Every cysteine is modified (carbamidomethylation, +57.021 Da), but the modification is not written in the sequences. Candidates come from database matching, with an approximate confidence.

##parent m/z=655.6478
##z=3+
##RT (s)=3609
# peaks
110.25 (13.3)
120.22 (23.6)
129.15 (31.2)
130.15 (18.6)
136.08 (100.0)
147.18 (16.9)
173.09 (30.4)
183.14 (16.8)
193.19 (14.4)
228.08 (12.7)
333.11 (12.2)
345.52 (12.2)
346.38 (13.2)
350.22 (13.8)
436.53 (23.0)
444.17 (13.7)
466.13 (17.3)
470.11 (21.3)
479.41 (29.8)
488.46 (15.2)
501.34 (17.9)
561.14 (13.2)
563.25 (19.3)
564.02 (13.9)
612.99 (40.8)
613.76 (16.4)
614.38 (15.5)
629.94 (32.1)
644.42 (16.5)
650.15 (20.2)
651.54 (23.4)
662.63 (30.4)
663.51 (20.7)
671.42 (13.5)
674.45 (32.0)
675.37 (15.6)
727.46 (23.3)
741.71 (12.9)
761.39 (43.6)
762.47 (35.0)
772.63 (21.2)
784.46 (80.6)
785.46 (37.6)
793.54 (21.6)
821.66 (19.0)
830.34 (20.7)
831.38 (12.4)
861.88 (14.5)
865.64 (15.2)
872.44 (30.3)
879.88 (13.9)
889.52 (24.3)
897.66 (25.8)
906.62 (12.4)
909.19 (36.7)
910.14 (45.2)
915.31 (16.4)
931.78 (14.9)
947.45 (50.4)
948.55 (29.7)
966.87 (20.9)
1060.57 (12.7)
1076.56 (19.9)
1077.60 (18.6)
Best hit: [+43.0058]-EAVRDIGYEQSGFHWK, probability 0.75; else other, probability 0.25
Ions assigned: y1 +K = 147.18, y2 +W = 333.11, y5 +GFH = 674.45, y6 +S = 761.39, y7 +Q = 889.52, b1 +[+43.0058]-E = 173.09, b5 = 614.38, b6 +I = 727.46, b7 +G = 784.46, b8 +Y = 947.45, b9 +E = 1076.56, b15²⁺ = 910.14, y1-H2O = 129.15, y7-NH3 = 872.44, imm(H) = 110.25, imm(F) = 120.22, imm(Y) = 136.08, y5 iso1 = 675.37, b7 iso1 = 785.46, b8 iso1 = 948.55

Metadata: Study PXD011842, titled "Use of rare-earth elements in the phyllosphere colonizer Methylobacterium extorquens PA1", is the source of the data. Taxon: Methylorubrum extorquens PA1. Sample details: strain: PA1; material: bacterial cells. Protease for the digest: trypsin. The measurements used Orbitrap Fusion as the mass spectrometer and HCD for fragmentation. Fragment tolerance: 0.5 m/z.